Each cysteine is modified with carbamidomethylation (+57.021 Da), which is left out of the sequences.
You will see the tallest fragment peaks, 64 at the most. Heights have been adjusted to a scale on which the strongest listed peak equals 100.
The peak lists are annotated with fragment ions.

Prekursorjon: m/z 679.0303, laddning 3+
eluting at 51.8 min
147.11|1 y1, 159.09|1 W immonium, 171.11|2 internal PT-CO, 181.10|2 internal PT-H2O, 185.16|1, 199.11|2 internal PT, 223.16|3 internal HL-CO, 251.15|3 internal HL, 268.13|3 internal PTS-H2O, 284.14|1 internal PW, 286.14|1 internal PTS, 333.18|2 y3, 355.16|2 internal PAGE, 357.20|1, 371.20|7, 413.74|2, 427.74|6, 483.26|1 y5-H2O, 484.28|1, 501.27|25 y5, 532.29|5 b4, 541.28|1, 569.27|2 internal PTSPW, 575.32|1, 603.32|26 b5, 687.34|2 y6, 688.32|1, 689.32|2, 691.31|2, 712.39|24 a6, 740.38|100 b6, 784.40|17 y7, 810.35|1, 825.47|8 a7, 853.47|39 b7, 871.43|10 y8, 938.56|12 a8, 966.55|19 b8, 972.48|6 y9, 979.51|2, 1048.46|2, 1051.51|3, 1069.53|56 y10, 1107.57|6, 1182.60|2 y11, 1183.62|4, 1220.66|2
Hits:
  RFVEAHLIPTSPWPAGEK (confidence 0.99)
PTMs: none | Formula: C95H143N25O25 | Monoisotopic mass: 2034.0687 Da | Precursor error: +0.2 ppm | Bond coverage: 12 of 17 | Source protein: FAS1 domain-containing protein (SMACR_05783, A0A8S8ZEW8) | Location: 163-180 | Protein's organism: Sordaria macrospora

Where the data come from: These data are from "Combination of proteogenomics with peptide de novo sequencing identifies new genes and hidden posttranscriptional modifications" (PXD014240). Sample source (organism): Sordaria macrospora. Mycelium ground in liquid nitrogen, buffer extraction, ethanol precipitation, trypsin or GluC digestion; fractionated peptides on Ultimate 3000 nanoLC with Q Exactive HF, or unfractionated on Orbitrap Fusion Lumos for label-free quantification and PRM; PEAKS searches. Digestion of the proteins employed trypsin.